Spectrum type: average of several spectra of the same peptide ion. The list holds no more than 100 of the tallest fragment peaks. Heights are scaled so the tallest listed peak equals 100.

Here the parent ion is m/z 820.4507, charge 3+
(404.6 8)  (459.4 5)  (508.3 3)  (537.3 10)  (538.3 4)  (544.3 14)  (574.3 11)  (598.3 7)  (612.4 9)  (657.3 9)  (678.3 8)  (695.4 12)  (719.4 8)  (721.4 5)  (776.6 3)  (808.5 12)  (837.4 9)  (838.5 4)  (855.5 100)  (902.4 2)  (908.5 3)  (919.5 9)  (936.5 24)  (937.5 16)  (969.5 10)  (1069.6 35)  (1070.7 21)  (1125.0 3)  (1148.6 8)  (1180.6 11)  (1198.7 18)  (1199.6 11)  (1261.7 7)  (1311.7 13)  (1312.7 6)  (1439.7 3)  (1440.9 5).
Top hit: VIPLNPDGTLQLETLPTL(+6.02)FDEK
Confidence: 0.90
Mods: a heavy SILAC label on L18
Calculated monoisotopic mass: 2458.3302 Da
Intensity explained: 60%
Backbone bonds with an ion: 7 of 21
Protein: Cysteine desulfurase (sufS, P77444)
Residues the ladder does not order: V1-N5, P6-L10, T14-L15, P16-T17, L18-K22
Fragment annotation: b5 (537.3), y5 (657.3), a7 (721.4), y7-H2O (837.4), y7 (855.5), y9 (1069.6), y9 isotope (1070.7), b11 (1148.6), y21++ or y10-H2O (1180.6), y10 (1198.7), y10 isotope (1199.6), b12 (1261.7), y11 (1311.7), y11 isotope (1312.7), y12 (1439.7)

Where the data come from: Organism: Escherichia coli. Fragmentation by HCD. Fragment masses are of low resolution, good to about 0.5 m/z.